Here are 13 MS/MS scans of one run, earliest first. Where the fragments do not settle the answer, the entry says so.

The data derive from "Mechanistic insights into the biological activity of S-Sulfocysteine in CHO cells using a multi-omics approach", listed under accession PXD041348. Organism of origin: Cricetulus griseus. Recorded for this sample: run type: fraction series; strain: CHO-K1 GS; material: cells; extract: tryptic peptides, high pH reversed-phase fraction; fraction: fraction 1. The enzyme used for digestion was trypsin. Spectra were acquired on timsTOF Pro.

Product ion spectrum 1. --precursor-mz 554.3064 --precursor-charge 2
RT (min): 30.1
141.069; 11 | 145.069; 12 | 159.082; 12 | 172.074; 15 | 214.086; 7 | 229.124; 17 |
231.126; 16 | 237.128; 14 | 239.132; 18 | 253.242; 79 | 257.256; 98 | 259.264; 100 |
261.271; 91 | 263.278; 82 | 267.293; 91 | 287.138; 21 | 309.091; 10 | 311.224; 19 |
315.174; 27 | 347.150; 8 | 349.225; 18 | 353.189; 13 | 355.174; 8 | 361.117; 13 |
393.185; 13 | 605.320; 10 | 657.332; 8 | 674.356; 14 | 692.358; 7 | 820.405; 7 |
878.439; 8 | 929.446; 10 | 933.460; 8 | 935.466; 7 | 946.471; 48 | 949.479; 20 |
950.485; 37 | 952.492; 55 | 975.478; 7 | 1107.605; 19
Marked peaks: 605.320: b3, 657.332: y6-NH3, 674.356: y6, 692.358: b4, 820.405: b5, 1107.605: precursor
Interpretation: (tmtpro)-ENGSQLR (90%)
Monoisotopic mass: 1106.6005 Da
Precursor mass error: -2.0 ppm
Order taken from the database: N2-G3, L6-R7

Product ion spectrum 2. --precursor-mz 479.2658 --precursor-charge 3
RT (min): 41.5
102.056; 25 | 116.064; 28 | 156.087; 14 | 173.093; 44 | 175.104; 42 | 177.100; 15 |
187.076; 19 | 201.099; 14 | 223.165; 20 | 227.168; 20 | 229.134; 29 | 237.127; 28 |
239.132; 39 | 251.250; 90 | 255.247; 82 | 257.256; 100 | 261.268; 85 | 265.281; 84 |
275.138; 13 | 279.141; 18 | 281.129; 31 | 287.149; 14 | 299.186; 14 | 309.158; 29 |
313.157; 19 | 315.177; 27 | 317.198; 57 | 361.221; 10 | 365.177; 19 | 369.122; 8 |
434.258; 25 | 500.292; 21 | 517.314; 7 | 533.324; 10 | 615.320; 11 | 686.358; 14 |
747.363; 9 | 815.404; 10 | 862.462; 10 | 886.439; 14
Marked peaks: 102.056: immonium E, 434.258: b1, 500.292: y4-NH3, 517.314: y4, 533.324: b2, 615.320: y5-NH3, 686.358: y6-NH3, 815.404: y7-NH3, 886.439: y8-NH3
Interpretation: (tmtpro)-EVAEADSVRR (90%)
Monoisotopic mass: 1434.7751 Da
Precursor mass error: +0.3 ppm
Order taken from the database: A3-D6, S7-R10

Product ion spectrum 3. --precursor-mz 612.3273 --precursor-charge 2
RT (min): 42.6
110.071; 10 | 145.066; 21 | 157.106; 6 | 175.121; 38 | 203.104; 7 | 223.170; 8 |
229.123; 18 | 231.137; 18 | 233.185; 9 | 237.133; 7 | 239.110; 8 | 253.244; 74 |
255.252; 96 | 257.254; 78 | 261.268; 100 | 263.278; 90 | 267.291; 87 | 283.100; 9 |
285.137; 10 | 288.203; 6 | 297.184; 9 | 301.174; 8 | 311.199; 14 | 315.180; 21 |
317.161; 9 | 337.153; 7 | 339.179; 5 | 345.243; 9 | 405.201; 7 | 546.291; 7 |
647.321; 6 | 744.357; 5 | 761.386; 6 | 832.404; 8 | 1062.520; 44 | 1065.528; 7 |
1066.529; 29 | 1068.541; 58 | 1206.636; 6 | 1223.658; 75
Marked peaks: 175.121: y1, 288.203: y2, 546.291: y4, 744.357: y6-NH3, 761.386: y6, 832.404: y7, 1223.658: precursor
Interpretation: (tmtpro)-SANTEELR (90%)
Monoisotopic mass: 1222.6478 Da
Precursor mass error: -6.3 ppm
Order taken from the database: N3-T4

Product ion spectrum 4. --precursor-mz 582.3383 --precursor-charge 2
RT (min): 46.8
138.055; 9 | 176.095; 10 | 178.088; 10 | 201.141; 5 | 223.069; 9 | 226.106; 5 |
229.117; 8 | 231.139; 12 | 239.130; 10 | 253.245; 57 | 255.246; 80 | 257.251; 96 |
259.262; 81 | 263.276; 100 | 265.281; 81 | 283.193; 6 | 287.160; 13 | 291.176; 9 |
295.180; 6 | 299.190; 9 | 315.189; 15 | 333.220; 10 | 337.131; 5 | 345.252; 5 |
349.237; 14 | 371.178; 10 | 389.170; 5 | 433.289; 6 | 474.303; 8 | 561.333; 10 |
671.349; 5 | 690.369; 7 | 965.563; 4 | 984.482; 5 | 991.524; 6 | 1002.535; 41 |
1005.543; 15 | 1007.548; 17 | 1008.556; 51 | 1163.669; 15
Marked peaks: 474.303: y4, 561.333: b2, 690.369: b3, 1163.669: precursor
Interpretation: (tmtpro)-QQESLVR (85%); something else (15%)
Monoisotopic mass: 1162.6631 Da
Precursor mass error: -0.9 ppm
Order taken from the database: Q1-Q2, S4-R7

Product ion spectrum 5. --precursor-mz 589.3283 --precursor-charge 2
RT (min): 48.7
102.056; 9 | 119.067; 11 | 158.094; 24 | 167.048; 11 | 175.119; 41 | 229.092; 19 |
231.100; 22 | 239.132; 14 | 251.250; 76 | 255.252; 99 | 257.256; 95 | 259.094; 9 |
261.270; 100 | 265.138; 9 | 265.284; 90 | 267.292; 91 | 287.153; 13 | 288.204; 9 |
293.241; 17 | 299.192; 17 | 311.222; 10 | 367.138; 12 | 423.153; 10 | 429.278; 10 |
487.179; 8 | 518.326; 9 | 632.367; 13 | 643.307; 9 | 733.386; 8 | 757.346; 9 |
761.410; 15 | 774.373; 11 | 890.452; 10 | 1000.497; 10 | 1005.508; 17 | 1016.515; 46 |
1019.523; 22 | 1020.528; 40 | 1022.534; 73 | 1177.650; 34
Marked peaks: 102.056: immonium E, 158.094: y1-NH3, 175.119: y1, 288.204: y2, 518.326: b2, 632.367: b3, 643.307: y5-NH3, 757.346: y6-NH3, 761.410: b4, 774.373: y6, 890.452: b5, 1177.650: precursor
Interpretation: (tmtpro)-VNNEEIR (90%)
Monoisotopic mass: 1176.6423 Da
Precursor mass error: -0.2 ppm
Order taken from the database: none

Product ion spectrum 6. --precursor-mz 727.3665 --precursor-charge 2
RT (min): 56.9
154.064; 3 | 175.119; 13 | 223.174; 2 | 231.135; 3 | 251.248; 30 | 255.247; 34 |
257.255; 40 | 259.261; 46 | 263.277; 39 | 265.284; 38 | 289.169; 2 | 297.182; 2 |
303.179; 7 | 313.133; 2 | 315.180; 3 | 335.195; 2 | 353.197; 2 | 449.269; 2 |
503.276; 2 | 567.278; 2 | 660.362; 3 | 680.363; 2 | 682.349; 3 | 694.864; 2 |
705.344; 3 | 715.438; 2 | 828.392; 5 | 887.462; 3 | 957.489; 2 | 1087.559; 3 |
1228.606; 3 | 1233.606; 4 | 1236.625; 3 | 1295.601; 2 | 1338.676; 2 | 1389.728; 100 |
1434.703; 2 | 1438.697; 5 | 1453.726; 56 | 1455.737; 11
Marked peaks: 175.119: y1, 303.179: y2, 567.278: b2, 680.363: b3, 715.438: b4-CH4SO, 887.462: y7, 1087.559: b7-CH4SO, 1453.726: precursor
Interpretation: (tmtpro)-M(ox)DLVQEDQR (90%)
Monoisotopic mass: 1452.7203 Da
Precursor mass error: -1.3 ppm
Order taken from the database: M1-D2, V4-D7

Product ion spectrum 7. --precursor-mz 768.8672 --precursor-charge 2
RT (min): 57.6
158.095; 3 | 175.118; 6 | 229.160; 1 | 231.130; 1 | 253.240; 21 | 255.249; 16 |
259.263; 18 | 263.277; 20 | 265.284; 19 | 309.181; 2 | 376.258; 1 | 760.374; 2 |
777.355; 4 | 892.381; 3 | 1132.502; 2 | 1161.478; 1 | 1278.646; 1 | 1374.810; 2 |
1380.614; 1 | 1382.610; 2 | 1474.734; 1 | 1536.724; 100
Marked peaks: 158.095: y1-NH3, 175.118: y1, 760.374: b5, 777.355: y6, 892.381: y7, 1132.502: b8, 1161.478: y10, 1536.724: precursor
Interpretation: (tmtpro)-AGPDDNEEVMR (90%)
Monoisotopic mass: 1535.7211 Da
Precursor mass error: -0.8 ppm
Order taken from the database: G2-D4, N6-E8, V9-M10

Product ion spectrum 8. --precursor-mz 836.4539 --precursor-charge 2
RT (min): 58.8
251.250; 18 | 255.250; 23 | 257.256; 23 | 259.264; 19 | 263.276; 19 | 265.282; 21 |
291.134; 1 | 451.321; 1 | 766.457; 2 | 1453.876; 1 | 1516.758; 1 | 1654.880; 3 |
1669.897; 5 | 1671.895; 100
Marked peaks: 451.321: y1, 766.457: y4, 1671.895: precursor
Interpretation: (tmtpro)-ASQEDASEVK(tmtpro) (60%); something else (40%)

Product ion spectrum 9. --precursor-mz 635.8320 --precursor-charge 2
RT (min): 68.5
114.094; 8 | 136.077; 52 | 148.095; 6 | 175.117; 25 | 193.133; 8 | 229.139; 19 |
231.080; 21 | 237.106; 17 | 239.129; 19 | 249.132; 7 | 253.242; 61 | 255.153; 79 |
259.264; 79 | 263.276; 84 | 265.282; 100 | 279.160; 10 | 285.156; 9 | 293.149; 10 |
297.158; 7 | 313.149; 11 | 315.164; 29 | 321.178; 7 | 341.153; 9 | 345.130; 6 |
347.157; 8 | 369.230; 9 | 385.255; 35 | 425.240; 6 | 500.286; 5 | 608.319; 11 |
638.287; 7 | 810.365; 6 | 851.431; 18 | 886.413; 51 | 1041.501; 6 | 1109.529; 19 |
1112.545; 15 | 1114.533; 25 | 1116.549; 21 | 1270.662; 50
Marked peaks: 136.077: immonium Y, 175.117: y1, 385.255: y3, 500.286: y4, 608.319: b3, 851.431: y7, 886.413: b5, 1270.662: precursor
Interpretation: (tmtpro)-DSTYDLPR (98%)
Monoisotopic mass: 1269.6526 Da
Precursor mass error: -2.5 ppm
Order taken from the database: S2-T3, L6-P7

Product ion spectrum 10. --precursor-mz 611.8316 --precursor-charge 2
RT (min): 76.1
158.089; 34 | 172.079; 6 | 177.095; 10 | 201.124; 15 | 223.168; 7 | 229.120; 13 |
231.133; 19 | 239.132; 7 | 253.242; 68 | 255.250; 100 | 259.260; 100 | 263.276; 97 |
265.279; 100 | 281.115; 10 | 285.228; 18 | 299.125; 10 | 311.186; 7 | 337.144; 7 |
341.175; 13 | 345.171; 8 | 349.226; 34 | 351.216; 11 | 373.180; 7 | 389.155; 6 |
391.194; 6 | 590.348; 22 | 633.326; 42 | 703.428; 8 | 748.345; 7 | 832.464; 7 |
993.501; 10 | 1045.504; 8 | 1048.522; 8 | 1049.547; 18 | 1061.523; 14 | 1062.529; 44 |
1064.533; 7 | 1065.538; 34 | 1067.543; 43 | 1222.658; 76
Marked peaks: 373.180: y3-H2O, 391.194: y3, 590.348: b3, 633.326: y5, 703.428: b4, 748.345: y6, 832.464: b5, 1222.658: precursor
Interpretation: (tmtpro)-GLDLETDR (90%)
Monoisotopic mass: 1221.6526 Da
Precursor mass error: -3.2 ppm
Order taken from the database: G1-L2, T6-R8

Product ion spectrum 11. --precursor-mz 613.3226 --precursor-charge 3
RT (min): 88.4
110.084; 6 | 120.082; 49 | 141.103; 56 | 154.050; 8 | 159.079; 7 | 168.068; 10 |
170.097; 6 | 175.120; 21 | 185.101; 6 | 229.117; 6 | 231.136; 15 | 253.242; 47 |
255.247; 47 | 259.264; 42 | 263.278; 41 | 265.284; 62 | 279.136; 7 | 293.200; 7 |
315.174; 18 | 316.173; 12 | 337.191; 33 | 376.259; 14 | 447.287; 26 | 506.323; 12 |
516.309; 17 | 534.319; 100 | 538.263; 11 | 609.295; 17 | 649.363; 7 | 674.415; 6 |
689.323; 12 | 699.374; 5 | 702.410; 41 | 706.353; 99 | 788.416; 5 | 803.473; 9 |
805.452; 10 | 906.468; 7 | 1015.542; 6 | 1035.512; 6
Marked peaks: 120.082: immonium F, 175.120: y1, 376.259: b1, 447.287: b2, 506.323: a3, 516.309: b3-H2O, 534.319: b3, 538.263: y4, 609.295: y5, 674.415: a5, 689.323: y6-NH3, 702.410: b5, 706.353: y6, 803.473: b6, 906.468: y8, 1015.542: b8-H2O, 1035.512: y9
Interpretation: (tmtpro)-AASPATETVPAFSER (99%)
Monoisotopic mass: 1836.9542 Da
Precursor mass error: -4.5 ppm
Order taken from the database: P4-A5, T8-V9, F12-E14

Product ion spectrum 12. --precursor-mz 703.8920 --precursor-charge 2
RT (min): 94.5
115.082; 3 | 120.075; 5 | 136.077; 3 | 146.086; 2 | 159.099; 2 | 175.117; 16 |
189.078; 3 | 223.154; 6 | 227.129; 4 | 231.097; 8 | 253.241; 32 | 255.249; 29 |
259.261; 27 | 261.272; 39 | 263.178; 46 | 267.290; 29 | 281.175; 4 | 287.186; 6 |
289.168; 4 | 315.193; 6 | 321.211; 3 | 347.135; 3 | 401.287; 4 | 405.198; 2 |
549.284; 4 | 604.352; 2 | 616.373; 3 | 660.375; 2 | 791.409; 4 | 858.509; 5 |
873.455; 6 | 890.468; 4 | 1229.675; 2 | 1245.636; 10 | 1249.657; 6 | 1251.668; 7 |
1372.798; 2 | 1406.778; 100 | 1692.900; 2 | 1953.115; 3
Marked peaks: 175.117: y1, 549.284: b2, 616.373: y6, 791.409: b4, 858.509: y8, 890.468: b5, 1406.778: precursor
Interpretation: (tmtpro)-EDLEVLGTAR (90%)
Monoisotopic mass: 1405.7737 Da
Precursor mass error: -3.1 ppm
Order taken from the database: E1-D2, L3-E4, L6-A9

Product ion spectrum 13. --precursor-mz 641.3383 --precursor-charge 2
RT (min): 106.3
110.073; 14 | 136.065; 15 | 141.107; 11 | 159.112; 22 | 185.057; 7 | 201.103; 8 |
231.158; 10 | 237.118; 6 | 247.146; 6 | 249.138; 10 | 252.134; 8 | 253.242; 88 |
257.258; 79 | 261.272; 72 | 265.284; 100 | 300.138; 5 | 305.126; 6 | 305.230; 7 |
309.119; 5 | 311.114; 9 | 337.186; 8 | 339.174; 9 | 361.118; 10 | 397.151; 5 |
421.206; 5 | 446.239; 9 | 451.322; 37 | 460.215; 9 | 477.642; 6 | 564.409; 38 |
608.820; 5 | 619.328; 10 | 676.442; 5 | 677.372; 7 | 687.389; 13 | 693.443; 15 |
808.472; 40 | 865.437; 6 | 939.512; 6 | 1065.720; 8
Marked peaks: 451.322: y1, 564.409: y2, 693.443: y3, 808.472: y4, 939.512: y5
Interpretation: (ac)-SVNMDELK(tmtpro) (99%)
Monoisotopic mass: 1280.6607 Da
Precursor mass error: +1.1 ppm
Order taken from the database: S1-N3